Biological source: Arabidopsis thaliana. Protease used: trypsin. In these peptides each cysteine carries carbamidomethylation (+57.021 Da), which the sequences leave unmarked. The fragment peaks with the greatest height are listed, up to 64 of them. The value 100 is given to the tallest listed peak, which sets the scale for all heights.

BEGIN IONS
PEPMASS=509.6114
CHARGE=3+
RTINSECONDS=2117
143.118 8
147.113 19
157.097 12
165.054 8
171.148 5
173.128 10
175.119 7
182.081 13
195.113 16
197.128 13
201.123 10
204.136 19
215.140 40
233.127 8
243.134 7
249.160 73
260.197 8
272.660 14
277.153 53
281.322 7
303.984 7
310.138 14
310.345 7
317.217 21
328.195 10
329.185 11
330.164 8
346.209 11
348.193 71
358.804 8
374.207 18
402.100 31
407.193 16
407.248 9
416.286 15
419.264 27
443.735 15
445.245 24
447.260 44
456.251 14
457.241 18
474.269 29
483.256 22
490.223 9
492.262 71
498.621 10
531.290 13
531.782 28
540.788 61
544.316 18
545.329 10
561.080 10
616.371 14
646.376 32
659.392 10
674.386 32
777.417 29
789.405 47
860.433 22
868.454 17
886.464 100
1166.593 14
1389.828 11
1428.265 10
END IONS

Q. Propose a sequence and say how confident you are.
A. YLAVPPPDTVQQAK
Estimated confidence: 0.99

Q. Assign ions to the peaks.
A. 147.113 is y1 | 346.209 is y3 | 474.269 is y4 | 674.386 is y6 | 789.405 is y7 | 886.464 is y8 | 443.735 is y8^2+ | 492.262 is y9^2+ | 540.788 is y10^2+ | 277.153 is b2 | 348.193 is b3 | 447.260 is b4 | 544.316 is b5 | 201.123 is y2-NH3 | 329.185 is y3-NH3 | 457.241 is y4-NH3 | 868.454 is y8-H2O | 483.256 is y9-H2O^2+ | 531.782 is y10-H2O^2+ | 249.160 is a2 | 419.264 is a4 | 195.113 is int PP | 197.128 is int VP | 310.138 is int PPD | 407.193 is int PPPD

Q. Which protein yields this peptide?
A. SNF1-related protein kinase catalytic subunit alpha KIN10 (KIN10, Q38997), residues 278 to 291; the same sequence is also encoded elsewhere (other genes: 3).

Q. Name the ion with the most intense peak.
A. At m/z 886.464 the ion is y8, which denotes the last 8 residues (PDTVQQAK), charge 1+.